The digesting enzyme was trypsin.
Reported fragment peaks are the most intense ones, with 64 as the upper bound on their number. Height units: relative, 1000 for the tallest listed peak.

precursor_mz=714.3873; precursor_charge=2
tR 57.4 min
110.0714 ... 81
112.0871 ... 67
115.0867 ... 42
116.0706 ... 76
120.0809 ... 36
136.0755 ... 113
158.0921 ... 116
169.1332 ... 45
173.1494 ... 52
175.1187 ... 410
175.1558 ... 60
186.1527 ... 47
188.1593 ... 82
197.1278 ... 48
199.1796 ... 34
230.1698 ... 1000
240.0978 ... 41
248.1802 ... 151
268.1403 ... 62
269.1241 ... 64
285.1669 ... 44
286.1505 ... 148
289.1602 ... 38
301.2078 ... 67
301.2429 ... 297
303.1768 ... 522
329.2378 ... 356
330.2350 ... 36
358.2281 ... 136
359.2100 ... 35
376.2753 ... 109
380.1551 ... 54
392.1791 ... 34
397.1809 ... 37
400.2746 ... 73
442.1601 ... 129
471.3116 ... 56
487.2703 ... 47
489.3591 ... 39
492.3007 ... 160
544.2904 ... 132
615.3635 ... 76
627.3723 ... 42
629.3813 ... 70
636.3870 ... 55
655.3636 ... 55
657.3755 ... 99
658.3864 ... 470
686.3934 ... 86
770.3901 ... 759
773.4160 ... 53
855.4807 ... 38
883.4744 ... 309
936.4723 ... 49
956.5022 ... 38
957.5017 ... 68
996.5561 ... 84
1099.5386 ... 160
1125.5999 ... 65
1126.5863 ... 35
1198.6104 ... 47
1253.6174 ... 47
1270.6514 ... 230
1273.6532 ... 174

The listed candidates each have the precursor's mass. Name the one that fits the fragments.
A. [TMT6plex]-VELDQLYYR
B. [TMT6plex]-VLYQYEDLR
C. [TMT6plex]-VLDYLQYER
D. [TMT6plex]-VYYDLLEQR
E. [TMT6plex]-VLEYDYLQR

Which one? D, [TMT6plex]-VYYDLLEQR. b and y ion matches: 4 for A, 3 for B, 3 for C, 13 for D and 5 for E.

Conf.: firm, 99%
Marked peaks: tag ion 230.1698, b4+ 770.3901, y2+ 303.1768, y5+ 658.3864, y1+ 175.1187, b1+ 329.2378, b5+ 883.4744, a1+ 301.2429, y8+ 1099.5386, b2+ 492.3007, y2-NH3+ 286.1505, YYD internal 442.1601, y1-NH3+ 158.0921, imm Y 136.0755, b6+ 996.5561, imm R-NH3 112.0871, b7+ 1125.5999, b3+ 655.3636, y6+ 773.4160, y7+ 936.4723, y2-H2O+ 285.1669, a3+ 627.3723, a5+ 855.4807, YDL internal 392.1791